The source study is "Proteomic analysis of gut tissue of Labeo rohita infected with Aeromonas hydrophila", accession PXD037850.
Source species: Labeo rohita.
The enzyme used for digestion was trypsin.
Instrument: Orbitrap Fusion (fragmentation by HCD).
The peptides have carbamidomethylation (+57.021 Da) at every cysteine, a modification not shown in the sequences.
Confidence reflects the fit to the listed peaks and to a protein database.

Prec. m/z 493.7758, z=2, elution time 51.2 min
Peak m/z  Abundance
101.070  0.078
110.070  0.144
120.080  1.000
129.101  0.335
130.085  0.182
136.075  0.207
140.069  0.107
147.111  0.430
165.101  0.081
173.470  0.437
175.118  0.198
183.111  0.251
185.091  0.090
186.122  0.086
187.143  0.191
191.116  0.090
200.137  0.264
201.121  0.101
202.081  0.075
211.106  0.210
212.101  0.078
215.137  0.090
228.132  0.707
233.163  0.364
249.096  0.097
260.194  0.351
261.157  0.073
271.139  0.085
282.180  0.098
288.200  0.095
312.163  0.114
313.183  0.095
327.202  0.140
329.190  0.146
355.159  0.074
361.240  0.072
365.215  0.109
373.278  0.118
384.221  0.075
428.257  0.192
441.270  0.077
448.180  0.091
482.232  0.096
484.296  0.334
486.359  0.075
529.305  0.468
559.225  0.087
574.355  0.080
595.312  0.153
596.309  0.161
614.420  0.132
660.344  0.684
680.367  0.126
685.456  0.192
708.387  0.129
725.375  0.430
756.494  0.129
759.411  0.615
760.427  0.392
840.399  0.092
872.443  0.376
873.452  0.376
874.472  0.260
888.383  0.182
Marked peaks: y(1) (175.118); y(3) (329.190); y(4) (428.257); y(5) (529.305); y(6) (660.344); y(7) (759.411); y(8) (873.452); b(2) (228.132); b(3) (327.202); y(3)-NH3 (312.163); b(2)-NH3 (211.106); a(2) (200.137)
ID: LNVMTVGPR (0.99)
Mods: none; Monoisotopic mass: 985.5379 Da; Precursor error: -0.8 ppm; Intensity explained: 31%; Backbone bonds with an ion: 7 of 8
Apparently also in the isolation window: QTAAQLILK (2+, m/z 493.31): y(1) (147.111); y(2) (260.194); y(3) (373.278); y(4) (486.359); y(5) (614.420); y(6) (685.456); y(7) (756.494)